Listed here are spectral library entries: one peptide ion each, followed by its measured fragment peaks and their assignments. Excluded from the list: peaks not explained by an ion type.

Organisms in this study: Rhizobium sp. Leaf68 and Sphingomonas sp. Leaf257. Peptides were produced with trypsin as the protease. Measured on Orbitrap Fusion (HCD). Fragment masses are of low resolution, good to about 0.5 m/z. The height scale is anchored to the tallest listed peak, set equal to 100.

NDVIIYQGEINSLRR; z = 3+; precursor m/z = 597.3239
  m/z: 136.1; Int: 3 = imm(Y)
  m/z: 175.1; Int: 6 = y1
  m/z: 202.1; Int: 6 = a2
  m/z: 212.2; Int: 2 = b2-H2O
  m/z: 213.1; Int: 4 = b2-NH3
  m/z: 230.1; Int: 22 = b2
  m/z: 301.1; Int: 2 = a3
  m/z: 311.1; Int: 3 = b3-H2O
  m/z: 312.1; Int: 5 = b3-NH3
  m/z: 329.1; Int: 26 = b3
  m/z: 442.2; Int: 3 = b4
  m/z: 472.8; Int: 4 = y8++
  m/z: 536.9; Int: 6 = y9++
  m/z: 618.4; Int: 41 = y10++
  m/z: 628.4; Int: 2 = y5-NH3
  m/z: 675.0; Int: 80 = y11++
  m/z: 731.6; Int: 100 = y12++
  m/z: 781.1; Int: 38 = y13++
  m/z: 838.6; Int: 5 = y14++
  m/z: 927.5; Int: 5 = y8-NH3
  m/z: 928.6; Int: 1 = y8-NH3 iso1
  m/z: 944.6; Int: 2 = y8
Conf.: confident, 99%

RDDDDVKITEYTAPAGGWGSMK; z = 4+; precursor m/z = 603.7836
  m/z: 129.1; Int: 9 = y1-H2O or a1
  m/z: 136.1; Int: 23 = imm(Y)
  m/z: 159.1; Int: 6 = imm(W)
  m/z: 422.2; Int: 10 = y4
  m/z: 445.9; Int: 100 = y9++
  m/z: 502.3; Int: 7 = b4
  m/z: 594.4; Int: 25 = b10++
  m/z: 608.2; Int: 5 = y5
  m/z: 617.3; Int: 27 = b5
  m/z: 618.4; Int: 9 = b5 iso1
  m/z: 665.3; Int: 9 = y6
  m/z: 676.1; Int: 14 = b11++ or y19+++
  m/z: 716.3; Int: 29 = b6
  m/z: 717.5; Int: 36 = b12-H2O++
  m/z: 722.3; Int: 43 = y7
  m/z: 723.3; Int: 24 = y7 iso1
  m/z: 726.5; Int: 8 = b12++
  m/z: 753.1; Int: 14 = b13-H2O++ or y21+++
  m/z: 762.1; Int: 9 = b13++
  m/z: 793.4; Int: 30 = y8
  m/z: 794.4; Int: 18 = y8 iso1
  m/z: 844.5; Int: 6 = b7
  m/z: 845.4; Int: 4 = b7 iso1
  m/z: 890.5; Int: 30 = y9
  m/z: 891.5; Int: 21 = y9 iso1
Conf.: confident, 99%

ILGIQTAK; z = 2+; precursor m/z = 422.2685
  m/z: 129.1; Int: 8 = y1-H2O
  m/z: 147.2; Int: 7 = y1
  m/z: 199.2; Int: 83 = a2
  m/z: 218.2; Int: 7 = y2
  m/z: 227.2; Int: 16 = b2
  m/z: 284.2; Int: 5 = b3
  m/z: 301.2; Int: 4 = y3-H2O
  m/z: 319.2; Int: 24 = y3
  m/z: 429.3; Int: 8 = y4-H2O
  m/z: 430.3; Int: 12 = y4-NH3
  m/z: 447.2; Int: 12 = y4
  m/z: 560.4; Int: 7 = y5
  m/z: 599.4; Int: 8 = y6-H2O
  m/z: 617.3; Int: 100 = y6
  m/z: 618.3; Int: 9 = y6 iso1
  m/z: 712.4; Int: 2 = y7-H2O
  m/z: 730.5; Int: 28 = y7
  m/z: 731.4; Int: 4 = y7 iso1
Conf.: confident, 99%

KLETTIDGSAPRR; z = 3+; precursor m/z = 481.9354
  m/z: 175.1; Int: 28 = y1
  m/z: 225.2; Int: 7 = b2-NH3
  m/z: 242.2; Int: 7 = b2
  m/z: 322.3; Int: 100 = y6++
  m/z: 380.0; Int: 12 = y7++
  m/z: 427.4; Int: 8 = y8-H2O++
  m/z: 436.2; Int: 7 = y8++
  m/z: 473.3; Int: 21 = b9++
  m/z: 487.1; Int: 18 = y9++
  m/z: 537.4; Int: 39 = y10++
  m/z: 601.8; Int: 62 = y11++
  m/z: 643.3; Int: 12 = y6
  m/z: 658.6; Int: 96 = y12++
Conf.: confident, 99%

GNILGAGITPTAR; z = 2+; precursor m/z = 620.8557
  m/z: 172.1; Int: 46 = b2
  m/z: 175.2; Int: 11 = y1
  m/z: 246.1; Int: 6 = y2
  m/z: 257.1; Int: 19 = a3
  m/z: 285.2; Int: 44 = b3
  m/z: 398.4; Int: 5 = b4
  m/z: 427.3; Int: 9 = a5
  m/z: 438.2; Int: 6 = b5-NH3
  m/z: 444.3; Int: 23 = y4
  m/z: 498.4; Int: 5 = a6
  m/z: 509.2; Int: 8 = b6-NH3
  m/z: 545.3; Int: 32 = y5
  m/z: 658.4; Int: 13 = y6
  m/z: 715.5; Int: 48 = y7
  m/z: 716.4; Int: 11 = y7 iso1
  m/z: 786.5; Int: 23 = y8
  m/z: 787.5; Int: 5 = y8 iso1
  m/z: 843.5; Int: 100 = y9
  m/z: 844.5; Int: 18 = y9 iso1
  m/z: 894.5; Int: 5 = b10
  m/z: 956.6; Int: 25 = y10
  m/z: 957.6; Int: 9 = y10 iso1
Conf.: confident, 99%

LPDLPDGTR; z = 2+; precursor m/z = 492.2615
  m/z: 175.2; Int: 3 = y1
  m/z: 183.2; Int: 12 = a2
  m/z: 211.2; Int: 7 = b2
  m/z: 273.1; Int: 7 = y5++
  m/z: 298.2; Int: 3 = a3
  m/z: 326.2; Int: 48 = b3
  m/z: 329.7; Int: 5 = y6++
  m/z: 333.3; Int: 33 = y3
  m/z: 411.3; Int: 11 = a4
  m/z: 426.8; Int: 7 = y8-H2O++
  m/z: 435.8; Int: 68 = y8++
  m/z: 439.2; Int: 5 = b4
  m/z: 448.2; Int: 6 = y4
  m/z: 483.3; Int: 3 = p-H2O++
  m/z: 528.3; Int: 3 = y5-NH3
  m/z: 545.3; Int: 100 = y5
  m/z: 546.3; Int: 11 = y5 iso1
  m/z: 658.4; Int: 35 = y6
  m/z: 659.4; Int: 5 = y6 iso1
  m/z: 773.4; Int: 38 = y7
  m/z: 774.4; Int: 5 = y7 iso1
  m/z: 870.4; Int: 13 = y8
  m/z: 871.4; Int: 2 = y8 iso1
Conf.: confident, 98%